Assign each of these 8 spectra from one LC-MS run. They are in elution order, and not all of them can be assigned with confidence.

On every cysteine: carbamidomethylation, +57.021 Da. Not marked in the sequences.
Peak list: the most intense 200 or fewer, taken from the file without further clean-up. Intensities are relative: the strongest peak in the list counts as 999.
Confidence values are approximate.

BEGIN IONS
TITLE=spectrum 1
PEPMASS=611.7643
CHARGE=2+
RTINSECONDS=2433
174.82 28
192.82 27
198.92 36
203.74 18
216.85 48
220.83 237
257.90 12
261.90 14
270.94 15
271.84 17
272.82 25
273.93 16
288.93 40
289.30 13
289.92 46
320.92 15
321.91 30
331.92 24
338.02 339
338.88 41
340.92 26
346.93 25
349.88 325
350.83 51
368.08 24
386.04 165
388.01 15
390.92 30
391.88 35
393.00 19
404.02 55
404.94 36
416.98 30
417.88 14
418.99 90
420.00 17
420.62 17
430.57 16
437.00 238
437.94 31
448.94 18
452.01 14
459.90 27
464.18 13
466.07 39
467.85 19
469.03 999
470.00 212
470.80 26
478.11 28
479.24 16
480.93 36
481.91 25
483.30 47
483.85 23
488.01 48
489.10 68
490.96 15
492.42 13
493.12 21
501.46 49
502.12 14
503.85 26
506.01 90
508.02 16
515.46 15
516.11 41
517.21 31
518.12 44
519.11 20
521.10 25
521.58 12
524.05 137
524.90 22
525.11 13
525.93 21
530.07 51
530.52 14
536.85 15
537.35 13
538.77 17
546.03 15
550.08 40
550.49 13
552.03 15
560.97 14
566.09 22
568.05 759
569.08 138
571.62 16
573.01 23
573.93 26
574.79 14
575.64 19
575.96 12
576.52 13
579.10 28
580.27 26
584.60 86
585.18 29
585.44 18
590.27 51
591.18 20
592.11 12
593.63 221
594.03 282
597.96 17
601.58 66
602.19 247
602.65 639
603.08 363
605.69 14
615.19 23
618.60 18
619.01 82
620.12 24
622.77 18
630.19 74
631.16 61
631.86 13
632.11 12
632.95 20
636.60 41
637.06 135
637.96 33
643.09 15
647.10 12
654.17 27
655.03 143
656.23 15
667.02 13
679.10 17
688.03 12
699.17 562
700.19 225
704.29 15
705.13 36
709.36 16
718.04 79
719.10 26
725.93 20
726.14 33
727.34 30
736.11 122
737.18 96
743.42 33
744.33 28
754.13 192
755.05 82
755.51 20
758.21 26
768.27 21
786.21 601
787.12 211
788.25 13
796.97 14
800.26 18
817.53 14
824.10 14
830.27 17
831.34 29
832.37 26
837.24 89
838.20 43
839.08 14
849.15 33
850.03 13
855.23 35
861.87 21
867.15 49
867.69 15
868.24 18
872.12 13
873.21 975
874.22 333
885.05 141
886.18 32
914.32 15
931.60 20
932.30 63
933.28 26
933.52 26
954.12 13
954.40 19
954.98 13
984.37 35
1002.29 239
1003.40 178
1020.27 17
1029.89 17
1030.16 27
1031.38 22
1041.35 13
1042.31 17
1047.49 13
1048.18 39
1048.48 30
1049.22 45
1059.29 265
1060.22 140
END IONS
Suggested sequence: YGESSMVMYR (0.99)
Molecular formula: C52H79N13O17S2 | Theoretical neutral mass: 1221.5158 Da | Neutral mass: 1221.514 Da | Order not fixed by the main ion series: none
What each peak is:
338.02: y2
469.03: y3
568.05: y4
699.17: y5
786.21: y6
873.21: y7
1002.29: y8
1059.29: y9
220.83: b2
349.88: b3
437.00: b4
524.05: b5
655.03: b6
754.13: b7
885.05: b8
1048.18: b9
550.08: y4-H2O
855.23: y7-H2O
331.92: b3-H2O
418.99: b4-H2O
506.01: b5-H2O
637.06: b6-H2O
736.11: b7-H2O
867.15: b8-H2O
321.91: a3
602.65: parent-H2O++
350.83: b3 isotope
420.00: b4-H2O isotope
437.94: b4 isotope
470.00: y3 isotope
524.90: b5 isotope
569.08: y4 isotope
637.96: b6-H2O isotope
700.19: y5 isotope
755.05: b7 isotope
787.12: y6 isotope
874.22: y7 isotope
886.18: b8 isotope
1003.40: y8 isotope
1060.22: y9 isotope

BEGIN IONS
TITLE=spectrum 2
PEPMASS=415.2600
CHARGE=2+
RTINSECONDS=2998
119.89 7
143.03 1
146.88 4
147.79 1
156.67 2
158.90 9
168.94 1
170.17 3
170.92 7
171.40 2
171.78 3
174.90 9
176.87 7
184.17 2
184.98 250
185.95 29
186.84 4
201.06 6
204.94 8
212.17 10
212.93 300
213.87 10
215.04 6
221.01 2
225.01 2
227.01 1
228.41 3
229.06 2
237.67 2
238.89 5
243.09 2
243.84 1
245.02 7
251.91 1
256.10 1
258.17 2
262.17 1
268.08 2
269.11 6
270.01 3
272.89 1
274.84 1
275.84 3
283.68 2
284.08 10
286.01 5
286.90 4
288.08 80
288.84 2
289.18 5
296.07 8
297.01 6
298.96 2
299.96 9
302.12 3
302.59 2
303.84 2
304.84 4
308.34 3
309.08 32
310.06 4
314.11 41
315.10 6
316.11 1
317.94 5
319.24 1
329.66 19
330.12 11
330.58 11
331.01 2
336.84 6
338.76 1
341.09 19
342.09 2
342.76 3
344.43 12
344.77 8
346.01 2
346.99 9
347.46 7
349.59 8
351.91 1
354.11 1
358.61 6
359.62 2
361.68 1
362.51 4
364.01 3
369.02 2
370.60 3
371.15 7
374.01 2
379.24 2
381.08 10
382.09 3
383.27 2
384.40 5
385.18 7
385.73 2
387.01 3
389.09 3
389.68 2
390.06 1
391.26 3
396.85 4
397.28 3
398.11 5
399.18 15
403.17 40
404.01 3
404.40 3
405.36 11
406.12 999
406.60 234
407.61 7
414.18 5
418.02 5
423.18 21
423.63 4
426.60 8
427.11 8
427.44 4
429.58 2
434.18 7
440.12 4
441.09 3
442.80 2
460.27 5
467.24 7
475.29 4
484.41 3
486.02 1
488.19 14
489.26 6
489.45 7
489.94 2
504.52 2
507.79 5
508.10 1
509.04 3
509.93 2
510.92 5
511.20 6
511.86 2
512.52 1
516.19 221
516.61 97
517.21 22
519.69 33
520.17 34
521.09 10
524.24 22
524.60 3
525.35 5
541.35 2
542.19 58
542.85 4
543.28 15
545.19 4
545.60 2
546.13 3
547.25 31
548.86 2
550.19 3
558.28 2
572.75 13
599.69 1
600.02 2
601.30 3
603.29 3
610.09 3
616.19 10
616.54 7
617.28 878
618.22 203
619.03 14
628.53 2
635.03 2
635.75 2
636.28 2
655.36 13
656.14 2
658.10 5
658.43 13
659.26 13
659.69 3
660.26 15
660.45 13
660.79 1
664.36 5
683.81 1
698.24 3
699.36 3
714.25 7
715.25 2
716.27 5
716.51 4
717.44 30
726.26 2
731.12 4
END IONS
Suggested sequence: LVTLDLR (0.50) / LVTLDIR (0.50)
Leucine and isoleucine cannot be told apart here.
Neutral mass: 828.505 Da
What each peak is (first sequence):
288.08: y2
403.17: y3
516.19: y4
617.28: y5
309.08: y5++
212.93: b2
314.11: b3
542.19: b5
524.24: b5-H2O
184.98: a2
406.12: parent-H2O++
404.01: y3 isotope
618.22: y5 isotope

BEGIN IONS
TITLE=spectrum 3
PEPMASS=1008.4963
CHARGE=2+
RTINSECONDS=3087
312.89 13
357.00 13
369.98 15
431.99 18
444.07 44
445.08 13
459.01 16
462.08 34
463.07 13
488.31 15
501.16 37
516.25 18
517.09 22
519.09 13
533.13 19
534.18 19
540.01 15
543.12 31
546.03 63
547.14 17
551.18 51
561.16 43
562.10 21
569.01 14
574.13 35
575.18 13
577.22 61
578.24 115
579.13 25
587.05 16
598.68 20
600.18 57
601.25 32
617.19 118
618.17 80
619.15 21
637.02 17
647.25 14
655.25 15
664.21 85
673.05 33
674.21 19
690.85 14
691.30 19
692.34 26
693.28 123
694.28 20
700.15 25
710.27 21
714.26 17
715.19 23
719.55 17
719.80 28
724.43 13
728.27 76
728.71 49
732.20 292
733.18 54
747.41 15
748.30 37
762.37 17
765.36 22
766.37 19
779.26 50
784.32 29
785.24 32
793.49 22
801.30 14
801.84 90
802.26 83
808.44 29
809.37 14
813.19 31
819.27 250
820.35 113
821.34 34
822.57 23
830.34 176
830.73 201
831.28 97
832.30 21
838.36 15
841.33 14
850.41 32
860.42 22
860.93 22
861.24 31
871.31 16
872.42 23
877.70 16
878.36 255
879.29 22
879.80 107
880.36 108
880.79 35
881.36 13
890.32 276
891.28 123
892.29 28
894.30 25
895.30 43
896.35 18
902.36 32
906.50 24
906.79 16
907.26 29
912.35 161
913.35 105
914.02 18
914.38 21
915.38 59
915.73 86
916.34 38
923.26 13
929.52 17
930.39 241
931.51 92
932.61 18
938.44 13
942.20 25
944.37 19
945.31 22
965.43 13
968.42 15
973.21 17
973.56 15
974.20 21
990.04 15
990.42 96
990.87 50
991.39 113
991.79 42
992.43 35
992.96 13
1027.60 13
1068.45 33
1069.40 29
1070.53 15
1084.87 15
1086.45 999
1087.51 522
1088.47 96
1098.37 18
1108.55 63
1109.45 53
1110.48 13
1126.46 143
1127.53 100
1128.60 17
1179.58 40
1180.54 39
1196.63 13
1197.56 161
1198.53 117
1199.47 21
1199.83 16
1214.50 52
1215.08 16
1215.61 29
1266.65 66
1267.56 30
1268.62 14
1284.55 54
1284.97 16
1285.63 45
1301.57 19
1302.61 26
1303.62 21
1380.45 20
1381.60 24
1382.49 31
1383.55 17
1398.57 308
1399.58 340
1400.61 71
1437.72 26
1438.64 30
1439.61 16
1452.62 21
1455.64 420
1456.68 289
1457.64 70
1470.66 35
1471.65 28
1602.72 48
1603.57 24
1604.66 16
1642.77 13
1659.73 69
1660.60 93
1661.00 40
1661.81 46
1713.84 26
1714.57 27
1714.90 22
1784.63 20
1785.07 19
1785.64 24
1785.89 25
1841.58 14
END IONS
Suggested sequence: VSAVGFGPSQPVASN[Deamidated]ANEAGR (0.99)
Molecular formula: C85H134N26O31 | Theoretical neutral mass: 2014.9708 Da | Neutral mass: 2014.978 Da | Order not fixed by the main ion series: V1-S2, P8-S9, P11-V12, N17-E18, A19-R21
What each peak is:
617.19: y6
732.20: y7
819.27: y8
890.32: y9
1086.45: y11
1214.50: y12
1398.57: y14
1455.64: y15
728.27: y15++
1602.72: y16
801.84: y16++
1659.73: y17
830.34: y17++
880.36: y18++
915.38: y19++
561.16: b6
930.39: b10
1126.46: b12
1197.56: b13
1399.58: b15
1470.66: b16
1713.84: b18
1068.45: y11-H2O
1438.64: y15-NH3
543.12: b6-H2O
784.32: b9-H2O
912.35: b10-H2O
1108.55: b12-H2O
1179.58: b13-H2O
1266.65: b14-H2O
1382.49: b15-NH3
1452.62: b16-H2O
902.36: a10
802.26: b9 or y8-NH3
562.10: b6 isotope
733.18: y7 isotope
820.35: y8 isotope
891.28: y9 isotope
931.51: b10 isotope
1087.51: y11 isotope
1127.53: b12 isotope
1198.53: b13 isotope
1383.55: b15-NH3 isotope
1400.61: b15 isotope
1439.61: y15-NH3 isotope
1456.68: y15 isotope
1471.65: b16 isotope
1603.57: y16 isotope

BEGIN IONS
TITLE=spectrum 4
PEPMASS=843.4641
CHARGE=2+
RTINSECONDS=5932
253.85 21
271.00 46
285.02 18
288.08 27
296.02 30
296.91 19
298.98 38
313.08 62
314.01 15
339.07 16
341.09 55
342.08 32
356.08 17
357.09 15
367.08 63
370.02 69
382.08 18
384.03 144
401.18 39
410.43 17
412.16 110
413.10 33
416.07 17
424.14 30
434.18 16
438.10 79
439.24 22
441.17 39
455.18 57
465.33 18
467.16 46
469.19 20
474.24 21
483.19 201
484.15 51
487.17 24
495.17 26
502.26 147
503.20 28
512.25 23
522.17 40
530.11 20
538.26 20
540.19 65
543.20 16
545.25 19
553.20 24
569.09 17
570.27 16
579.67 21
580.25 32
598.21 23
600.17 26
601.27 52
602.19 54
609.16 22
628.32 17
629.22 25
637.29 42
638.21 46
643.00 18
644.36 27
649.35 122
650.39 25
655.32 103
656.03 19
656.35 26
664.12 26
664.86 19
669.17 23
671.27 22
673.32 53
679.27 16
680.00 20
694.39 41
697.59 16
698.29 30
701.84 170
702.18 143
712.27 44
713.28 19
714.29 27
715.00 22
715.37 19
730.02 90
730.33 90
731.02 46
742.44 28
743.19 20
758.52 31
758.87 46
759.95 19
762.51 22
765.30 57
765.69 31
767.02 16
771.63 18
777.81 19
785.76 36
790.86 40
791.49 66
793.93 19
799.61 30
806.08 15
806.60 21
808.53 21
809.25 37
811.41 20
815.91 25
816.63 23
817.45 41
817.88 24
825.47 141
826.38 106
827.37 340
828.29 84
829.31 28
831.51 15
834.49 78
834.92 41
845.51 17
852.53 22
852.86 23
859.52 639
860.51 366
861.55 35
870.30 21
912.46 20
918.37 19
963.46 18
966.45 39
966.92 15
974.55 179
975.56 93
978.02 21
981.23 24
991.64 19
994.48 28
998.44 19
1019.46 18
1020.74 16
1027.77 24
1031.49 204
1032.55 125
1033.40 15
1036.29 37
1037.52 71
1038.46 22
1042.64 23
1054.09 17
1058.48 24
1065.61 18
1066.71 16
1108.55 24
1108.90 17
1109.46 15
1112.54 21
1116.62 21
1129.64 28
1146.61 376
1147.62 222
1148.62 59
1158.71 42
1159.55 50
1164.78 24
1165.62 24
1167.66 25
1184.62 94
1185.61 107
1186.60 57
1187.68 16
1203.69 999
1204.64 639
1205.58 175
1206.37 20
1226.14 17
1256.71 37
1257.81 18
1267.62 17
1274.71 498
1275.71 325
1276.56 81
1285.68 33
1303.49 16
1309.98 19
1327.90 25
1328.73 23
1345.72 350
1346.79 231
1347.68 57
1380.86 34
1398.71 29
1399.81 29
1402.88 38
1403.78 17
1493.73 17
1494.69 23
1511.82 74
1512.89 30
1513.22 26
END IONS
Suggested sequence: VGAIAAGN[Deamidated]GDPLFTIIR (0.50) / VGAIAAGN[Deamidated]GDPLFTLIR (0.50)
Leucine and isoleucine cannot be told apart here.
Neutral mass: 1684.914 Da
What each peak is (first sequence):
401.18: y3
502.26: y4
649.35: y5
762.51: y6
859.52: y7
974.55: y8
1031.49: y9
1146.61: y10
1203.69: y11
1274.71: y12
1345.72: y13
730.02: y14++
412.16: b5
483.19: b6
655.32: b8
712.27: b9
827.37: b10
1037.52: b12
1184.62: b13
1285.68: b14
1398.71: b15
1185.61: y11-H2O
1256.71: y12-H2O
637.29: b8-H2O
694.39: b9-H2O
512.25: a7
413.10: b5 isotope
484.15: b6 isotope
503.20: y4 isotope
650.39: y5 isotope
713.28: b9 isotope
828.29: b10 isotope
860.51: y7 isotope
975.56: y8 isotope
1032.55: y9 isotope
1038.46: b12 isotope
1147.62: y10 isotope
1204.64: y11 isotope
1257.81: y12-H2O isotope
1275.71: y12 isotope
1346.79: y13 isotope
1399.81: b15 isotope

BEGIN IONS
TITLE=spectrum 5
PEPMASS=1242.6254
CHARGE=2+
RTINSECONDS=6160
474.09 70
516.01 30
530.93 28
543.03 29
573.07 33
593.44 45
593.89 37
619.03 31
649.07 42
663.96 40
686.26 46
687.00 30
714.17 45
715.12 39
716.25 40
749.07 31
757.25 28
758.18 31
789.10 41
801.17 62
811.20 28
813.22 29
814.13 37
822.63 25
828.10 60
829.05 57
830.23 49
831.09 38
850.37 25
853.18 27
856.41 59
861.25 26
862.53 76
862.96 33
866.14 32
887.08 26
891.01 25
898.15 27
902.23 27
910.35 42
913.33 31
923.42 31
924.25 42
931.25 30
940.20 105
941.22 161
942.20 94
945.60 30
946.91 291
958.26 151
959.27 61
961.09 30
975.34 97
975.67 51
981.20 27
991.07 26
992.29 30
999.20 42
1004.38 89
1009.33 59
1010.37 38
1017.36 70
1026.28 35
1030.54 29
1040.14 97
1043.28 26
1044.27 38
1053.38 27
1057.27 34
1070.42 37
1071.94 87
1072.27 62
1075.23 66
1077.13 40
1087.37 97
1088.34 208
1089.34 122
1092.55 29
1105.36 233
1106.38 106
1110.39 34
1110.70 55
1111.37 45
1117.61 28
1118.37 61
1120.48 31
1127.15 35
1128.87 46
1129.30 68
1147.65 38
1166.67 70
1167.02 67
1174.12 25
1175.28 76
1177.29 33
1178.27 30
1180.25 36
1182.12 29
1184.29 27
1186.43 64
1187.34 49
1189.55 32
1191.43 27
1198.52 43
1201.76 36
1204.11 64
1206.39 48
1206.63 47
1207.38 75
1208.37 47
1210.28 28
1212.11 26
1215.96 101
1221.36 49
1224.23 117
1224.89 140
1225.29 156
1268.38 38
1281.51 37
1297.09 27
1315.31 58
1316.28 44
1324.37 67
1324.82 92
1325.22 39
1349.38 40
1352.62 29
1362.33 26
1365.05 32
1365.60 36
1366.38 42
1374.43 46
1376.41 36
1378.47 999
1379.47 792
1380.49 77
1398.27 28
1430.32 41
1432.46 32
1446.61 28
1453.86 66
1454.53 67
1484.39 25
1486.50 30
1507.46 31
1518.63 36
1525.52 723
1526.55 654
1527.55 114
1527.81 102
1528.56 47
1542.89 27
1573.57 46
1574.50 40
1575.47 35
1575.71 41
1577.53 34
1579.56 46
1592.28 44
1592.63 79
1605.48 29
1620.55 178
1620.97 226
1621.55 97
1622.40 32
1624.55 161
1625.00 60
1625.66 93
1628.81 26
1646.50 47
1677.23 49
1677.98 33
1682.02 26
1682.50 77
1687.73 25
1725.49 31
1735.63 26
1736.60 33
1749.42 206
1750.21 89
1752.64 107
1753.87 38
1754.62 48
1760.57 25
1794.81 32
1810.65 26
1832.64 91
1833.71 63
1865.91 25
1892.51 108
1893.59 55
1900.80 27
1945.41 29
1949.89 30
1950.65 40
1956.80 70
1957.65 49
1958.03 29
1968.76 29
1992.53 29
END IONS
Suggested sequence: ILNGEGFQVFPYTTDDLVVAER with an M+1 precursor (0.95)
Molecular formula: C113H171N27O36 | Theoretical neutral mass: 2482.2380 Da | Neutral mass: 2483.236 Da (M+1 peak) | Order not fixed by the main ion series: I1-N3, G4-E5, G6-F7, T14-D15, V19-R22
What each peak is:
474.09: y4
573.07: y5
686.26: y6
801.17: y7
1017.36: y9
1118.37: y10
1281.51: y11
1378.47: y12
1525.52: y13
1624.55: y14
1752.64: y15
1956.80: y17
1071.94: y19++
958.26: b9
1105.36: b10
1735.63: y15-NH3
714.17: b7-NH3
940.20: b9-H2O
941.22: b9-NH3
1087.37: b10-H2O
1088.34: b10-NH3
942.20: b9-NH3 isotope
959.27: b9 isotope
1089.34: b10-NH3 isotope
1106.38: b10 isotope
1379.47: y12 isotope
1526.55: y13 isotope
1736.60: y15-NH3 isotope
1957.65: y17 isotope

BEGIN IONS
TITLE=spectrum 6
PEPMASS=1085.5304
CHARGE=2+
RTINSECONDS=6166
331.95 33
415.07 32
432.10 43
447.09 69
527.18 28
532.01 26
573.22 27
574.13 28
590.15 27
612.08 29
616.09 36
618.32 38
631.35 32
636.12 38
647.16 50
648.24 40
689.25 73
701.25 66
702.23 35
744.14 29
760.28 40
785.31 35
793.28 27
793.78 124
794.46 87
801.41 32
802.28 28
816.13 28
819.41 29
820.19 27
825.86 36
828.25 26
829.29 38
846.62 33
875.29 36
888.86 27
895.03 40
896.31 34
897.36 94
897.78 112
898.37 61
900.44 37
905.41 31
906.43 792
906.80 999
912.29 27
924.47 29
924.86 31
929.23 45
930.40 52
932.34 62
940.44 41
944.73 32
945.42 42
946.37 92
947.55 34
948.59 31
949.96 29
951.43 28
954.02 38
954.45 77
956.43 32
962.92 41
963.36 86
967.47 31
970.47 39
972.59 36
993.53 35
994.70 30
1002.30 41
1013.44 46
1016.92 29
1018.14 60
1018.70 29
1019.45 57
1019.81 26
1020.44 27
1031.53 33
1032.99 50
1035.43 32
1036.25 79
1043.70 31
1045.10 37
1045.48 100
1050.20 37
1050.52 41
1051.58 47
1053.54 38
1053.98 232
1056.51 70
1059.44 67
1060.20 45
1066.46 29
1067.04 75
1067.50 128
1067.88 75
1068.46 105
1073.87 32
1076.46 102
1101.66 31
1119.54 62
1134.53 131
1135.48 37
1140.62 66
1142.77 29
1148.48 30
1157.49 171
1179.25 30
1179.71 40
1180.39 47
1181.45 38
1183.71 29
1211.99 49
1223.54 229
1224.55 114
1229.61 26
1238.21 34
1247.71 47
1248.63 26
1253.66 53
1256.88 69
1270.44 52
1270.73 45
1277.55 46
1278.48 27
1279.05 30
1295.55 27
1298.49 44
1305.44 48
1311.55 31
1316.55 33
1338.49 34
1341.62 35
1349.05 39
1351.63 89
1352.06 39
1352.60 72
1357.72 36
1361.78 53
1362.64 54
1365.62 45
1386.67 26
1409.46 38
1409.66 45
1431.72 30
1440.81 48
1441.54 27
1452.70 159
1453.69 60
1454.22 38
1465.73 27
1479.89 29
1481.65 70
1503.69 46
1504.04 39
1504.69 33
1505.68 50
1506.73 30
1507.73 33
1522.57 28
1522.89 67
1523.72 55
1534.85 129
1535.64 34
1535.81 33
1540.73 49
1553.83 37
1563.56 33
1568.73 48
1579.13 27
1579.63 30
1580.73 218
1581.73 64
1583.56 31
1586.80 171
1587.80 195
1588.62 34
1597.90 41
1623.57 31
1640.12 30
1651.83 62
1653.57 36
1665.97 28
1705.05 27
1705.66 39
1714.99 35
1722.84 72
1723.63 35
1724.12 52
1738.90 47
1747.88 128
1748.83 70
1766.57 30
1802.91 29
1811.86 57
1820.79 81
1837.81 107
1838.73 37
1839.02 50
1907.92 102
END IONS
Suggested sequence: DEIPEPQNLGMWLTVN[Deamidated]GQK (0.95)
Molecular formula: C95H148N24O32S | Theoretical neutral mass: 2169.0412 Da | Neutral mass: 2169.046 Da | Order not fixed by the main ion series: D1-E2, P4-E5, P6-N8, G10-M11, W12-K19
What each peak is:
946.37: y8
1134.53: y10
1247.71: y11
1586.80: y14
793.78: y14++
906.80: y16++
963.36: y17++
1229.61: y11-H2O
1568.73: y14-H2O
1907.92: y17-H2O
905.41: b8-H2O
906.43: b8-NH3
1505.68: b13-H2O
1820.79: b16-H2O
947.55: y8 isotope
1135.48: y10 isotope
1248.63: y11 isotope
1587.80: y14 isotope

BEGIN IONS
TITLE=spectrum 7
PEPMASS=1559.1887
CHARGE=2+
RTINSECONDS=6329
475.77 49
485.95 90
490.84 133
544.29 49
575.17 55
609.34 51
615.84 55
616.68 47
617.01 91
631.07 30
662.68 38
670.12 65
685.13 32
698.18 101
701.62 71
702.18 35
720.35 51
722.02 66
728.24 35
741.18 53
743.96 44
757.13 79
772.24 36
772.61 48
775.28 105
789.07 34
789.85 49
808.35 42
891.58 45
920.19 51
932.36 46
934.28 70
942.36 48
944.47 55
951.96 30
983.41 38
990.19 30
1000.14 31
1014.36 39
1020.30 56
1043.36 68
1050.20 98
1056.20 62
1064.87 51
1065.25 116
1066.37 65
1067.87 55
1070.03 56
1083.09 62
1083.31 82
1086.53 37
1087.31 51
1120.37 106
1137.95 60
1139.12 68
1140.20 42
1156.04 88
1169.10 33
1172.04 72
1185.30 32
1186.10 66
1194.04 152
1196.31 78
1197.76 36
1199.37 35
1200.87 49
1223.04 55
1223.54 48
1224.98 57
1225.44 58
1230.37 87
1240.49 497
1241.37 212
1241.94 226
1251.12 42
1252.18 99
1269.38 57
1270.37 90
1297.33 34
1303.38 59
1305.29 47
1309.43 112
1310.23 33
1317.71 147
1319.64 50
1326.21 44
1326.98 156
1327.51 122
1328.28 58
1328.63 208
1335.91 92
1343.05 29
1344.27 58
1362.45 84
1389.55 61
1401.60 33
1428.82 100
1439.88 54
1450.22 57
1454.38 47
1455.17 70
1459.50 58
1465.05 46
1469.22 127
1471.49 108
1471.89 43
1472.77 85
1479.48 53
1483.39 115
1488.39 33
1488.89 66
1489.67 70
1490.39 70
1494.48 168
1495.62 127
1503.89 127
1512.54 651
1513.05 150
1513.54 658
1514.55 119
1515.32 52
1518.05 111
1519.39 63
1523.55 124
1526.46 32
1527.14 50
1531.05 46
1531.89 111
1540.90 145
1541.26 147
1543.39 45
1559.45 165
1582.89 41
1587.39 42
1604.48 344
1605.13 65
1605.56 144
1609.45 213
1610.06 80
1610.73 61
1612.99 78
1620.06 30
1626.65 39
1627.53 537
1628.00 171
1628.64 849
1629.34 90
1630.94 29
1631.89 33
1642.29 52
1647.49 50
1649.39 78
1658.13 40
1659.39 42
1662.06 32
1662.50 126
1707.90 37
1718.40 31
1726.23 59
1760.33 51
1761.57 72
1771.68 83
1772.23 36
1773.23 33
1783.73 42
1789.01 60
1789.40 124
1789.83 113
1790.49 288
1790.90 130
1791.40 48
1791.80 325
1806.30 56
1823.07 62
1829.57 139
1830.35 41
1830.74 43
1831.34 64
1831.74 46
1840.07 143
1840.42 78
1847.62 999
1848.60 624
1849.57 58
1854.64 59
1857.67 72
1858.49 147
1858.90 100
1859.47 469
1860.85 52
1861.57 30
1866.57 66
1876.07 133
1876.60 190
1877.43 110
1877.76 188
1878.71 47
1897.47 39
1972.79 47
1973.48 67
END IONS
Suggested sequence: EMADGMTAYLWGYN[Deamidated]GQSPGPTIEAVEGDR with an M+1 precursor (0.80)
Neutral mass: 3116.363 Da (M+1 peak)
What each peak is:
575.17: y5
775.28: y7
1086.53: y10
1240.49: y12
1327.51: y13
1512.54: y15
1627.53: y16
1790.49: y17
1847.62: y18
1428.82: y27++
1083.31: b10
1269.38: b11
1604.48: b14
1789.40: b16
1876.60: b17
485.95: b5-H2O
617.01: b6-H2O
789.07: b8-H2O
1065.25: b10-H2O
1471.49: b13-H2O
1771.68: b16-H2O
1858.49: b17-H2O
1309.43: y13-H2O or b12-NH3
1494.48: y15-H2O or y28++
1066.37: b10-H2O isotope
1848.60: y18 isotope
1877.43: b17 isotope

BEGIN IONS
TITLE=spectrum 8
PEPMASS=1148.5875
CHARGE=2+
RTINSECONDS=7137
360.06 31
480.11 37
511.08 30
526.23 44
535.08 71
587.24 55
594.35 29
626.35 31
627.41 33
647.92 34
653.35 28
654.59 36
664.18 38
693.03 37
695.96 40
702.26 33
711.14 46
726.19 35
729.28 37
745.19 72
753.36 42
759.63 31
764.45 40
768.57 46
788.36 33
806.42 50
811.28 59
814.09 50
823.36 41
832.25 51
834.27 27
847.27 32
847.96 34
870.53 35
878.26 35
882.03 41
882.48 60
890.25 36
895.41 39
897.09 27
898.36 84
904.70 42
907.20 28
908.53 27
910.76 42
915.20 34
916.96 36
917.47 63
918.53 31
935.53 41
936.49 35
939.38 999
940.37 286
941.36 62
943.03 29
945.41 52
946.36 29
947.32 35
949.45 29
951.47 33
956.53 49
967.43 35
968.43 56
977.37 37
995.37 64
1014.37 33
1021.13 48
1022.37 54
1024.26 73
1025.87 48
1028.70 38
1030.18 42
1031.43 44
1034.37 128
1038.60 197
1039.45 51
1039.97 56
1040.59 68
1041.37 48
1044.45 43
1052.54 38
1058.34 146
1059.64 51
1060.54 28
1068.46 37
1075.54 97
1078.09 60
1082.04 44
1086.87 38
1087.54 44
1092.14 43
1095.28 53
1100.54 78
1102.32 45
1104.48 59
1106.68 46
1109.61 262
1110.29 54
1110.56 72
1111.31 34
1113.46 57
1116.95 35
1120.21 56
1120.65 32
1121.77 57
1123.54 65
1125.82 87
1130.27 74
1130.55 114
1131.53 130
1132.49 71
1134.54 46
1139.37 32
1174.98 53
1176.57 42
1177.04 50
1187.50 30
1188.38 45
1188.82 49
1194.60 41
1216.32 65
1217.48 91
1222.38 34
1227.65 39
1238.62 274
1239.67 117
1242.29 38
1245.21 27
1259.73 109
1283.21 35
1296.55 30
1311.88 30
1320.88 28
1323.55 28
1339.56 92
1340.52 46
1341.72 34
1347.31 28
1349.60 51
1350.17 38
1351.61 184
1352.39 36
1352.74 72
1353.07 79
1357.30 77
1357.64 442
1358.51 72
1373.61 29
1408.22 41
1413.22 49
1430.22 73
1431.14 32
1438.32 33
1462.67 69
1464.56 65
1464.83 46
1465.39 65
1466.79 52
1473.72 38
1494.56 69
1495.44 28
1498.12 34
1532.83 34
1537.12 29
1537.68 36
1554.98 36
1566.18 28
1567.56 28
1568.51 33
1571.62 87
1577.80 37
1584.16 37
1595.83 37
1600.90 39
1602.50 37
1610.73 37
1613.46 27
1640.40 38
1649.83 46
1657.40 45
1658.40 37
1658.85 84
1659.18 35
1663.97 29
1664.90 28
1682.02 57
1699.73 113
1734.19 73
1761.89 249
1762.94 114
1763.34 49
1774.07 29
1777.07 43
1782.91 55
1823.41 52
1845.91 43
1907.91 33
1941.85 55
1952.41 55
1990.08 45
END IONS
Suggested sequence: AYN[Deamidated]GQPSLLLEAVPIMFEFR (0.90)
Molecular formula: C107H162N24O30S | Theoretical neutral mass: 2295.1609 Da | Neutral mass: 2295.160 Da | Order not fixed by the main ion series: A1-Q5, P6-S7, P14-I15, M16-F17, E18-R20
What each peak is:
729.28: y5
939.38: y7
1038.60: y8
1109.61: y9
1238.62: y10
1351.61: y11
1577.80: y13
1761.89: y15
535.08: b5
832.25: b8
945.41: b9
1058.34: b10
1187.50: b11
1357.64: b13
1845.91: b17
702.26: b7-NH3
1339.56: b13-H2O
940.37: y7 isotope
946.36: b9 isotope
1039.45: y8 isotope
1239.67: y10 isotope
1358.51: b13 isotope
1762.94: y15 isotope

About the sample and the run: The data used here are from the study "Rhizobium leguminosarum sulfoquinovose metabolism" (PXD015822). Sample organism: Rhizobium cf. leguminosarum. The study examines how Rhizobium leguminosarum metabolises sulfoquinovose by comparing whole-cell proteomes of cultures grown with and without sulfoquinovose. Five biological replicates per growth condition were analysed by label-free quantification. Sample conditions: material: whole cell lysate; treatment: sulfoquinovose. Proteins were proteolysed with trypsin. The peptide ions were fragmented by CID; the mass spectrometer was LTQ Orbitrap Elite. Fragment masses are of low resolution, good to about 0.5 m/z.